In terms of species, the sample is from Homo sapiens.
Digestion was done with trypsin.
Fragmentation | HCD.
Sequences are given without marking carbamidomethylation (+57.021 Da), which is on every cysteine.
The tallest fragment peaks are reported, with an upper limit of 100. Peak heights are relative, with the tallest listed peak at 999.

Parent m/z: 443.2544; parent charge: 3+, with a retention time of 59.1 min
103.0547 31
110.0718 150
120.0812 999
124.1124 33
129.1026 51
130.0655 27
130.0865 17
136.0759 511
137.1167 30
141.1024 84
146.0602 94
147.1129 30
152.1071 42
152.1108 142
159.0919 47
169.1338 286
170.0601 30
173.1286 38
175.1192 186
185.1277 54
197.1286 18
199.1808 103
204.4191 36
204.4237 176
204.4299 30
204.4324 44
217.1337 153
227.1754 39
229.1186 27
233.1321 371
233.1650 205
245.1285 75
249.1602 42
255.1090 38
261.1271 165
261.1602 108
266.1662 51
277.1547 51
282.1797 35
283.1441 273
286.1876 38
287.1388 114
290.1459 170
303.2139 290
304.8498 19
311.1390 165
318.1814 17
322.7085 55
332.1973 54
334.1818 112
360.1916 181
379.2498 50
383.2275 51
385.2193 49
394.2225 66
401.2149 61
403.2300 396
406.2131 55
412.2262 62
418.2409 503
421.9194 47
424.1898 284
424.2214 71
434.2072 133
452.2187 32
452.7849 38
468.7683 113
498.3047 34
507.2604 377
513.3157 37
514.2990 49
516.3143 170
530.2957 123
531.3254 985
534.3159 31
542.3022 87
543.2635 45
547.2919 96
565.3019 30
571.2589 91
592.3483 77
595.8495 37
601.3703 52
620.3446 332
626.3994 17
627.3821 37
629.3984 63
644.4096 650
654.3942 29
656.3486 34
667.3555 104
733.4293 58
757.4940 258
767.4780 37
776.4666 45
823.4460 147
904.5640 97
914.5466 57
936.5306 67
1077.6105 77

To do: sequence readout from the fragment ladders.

With a charge of 3+, the precursor at m/z 443.2544 amounts to 1326.741 Da as a neutral molecule.

Reading from the C-terminal end, the y series starts at water plus a proton (19.018):
y1 147.1129: +128.0951 = K
y2 303.2139: +156.1010 = R
y3 418.2409: +115.0270 = D
y4 531.3254: +113.0845 = L/I
y5 644.4096: +113.0842 = L/I
y6 757.4940: +113.0844 = L/I
y7 904.5640: +147.0700 = F
Gap from the last y ion to MH+: 423.18 = an unresolved gap

b ions, from the N-terminus, starting at a proton (1.007):
b2 261.1271: +260.1198 = possibly L/I + M(+15.99), or P + Y (order not shown)
b3 424.1898: +163.0627 = Y
b4 571.2589: +147.0691 = F

From these steps alone: <260.1198>YFLLLDRK. I and L are not distinguished.

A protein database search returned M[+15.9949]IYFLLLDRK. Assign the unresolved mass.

- M[+15.9949]I: calculated 260.119, observed 260.1198
The peptide's calculated mass is 1326.737 Da.

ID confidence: high
Peaks accounted for:
120.0812 → imm. F
129.1026 → y1-H2O
130.0865 → y1-NH3
136.0759 → imm. Y
147.1129 → y1
152.1108 → y2++
197.1286 → b2-CH4SO
199.1808 → int(LL-CO)
227.1754 → int(LL)
229.1186 → int(LD)
233.1321 → a2
233.1650 → int(FL-CO)
249.1602 → int(IY-CO)
261.1271 → b2
261.1602 → int(FL)
266.1662 → y4++
277.1547 → int(IY)
283.1441 → int(YF-CO)
286.1876 → y2-NH3
303.2139 → y2
311.1390 → int(YF)
322.7085 → y5++
360.1916 → b3-CH4SO
379.2498 → y6++
385.2193 → int(LDR)
401.2149 → y3-NH3
418.2409 → y3
421.9194 → prec-CH4SO+++
424.1898 → b3
424.2214 → int(IYF)
452.7849 → y7++
498.3047 → int(LLDR)
507.2604 → b4-CH4SO
513.3157 → y4-H2O
514.2990 → y4-NH3
531.3254 → y4
534.3159 → y8++
543.2635 → a4
571.2589 → b4
620.3446 → b5-CH4SO
626.3994 → y5-H2O
627.3821 → y5-NH3
644.4096 → y5
733.4293 → b6-CH4SO
757.4940 → y6
904.5640 → y7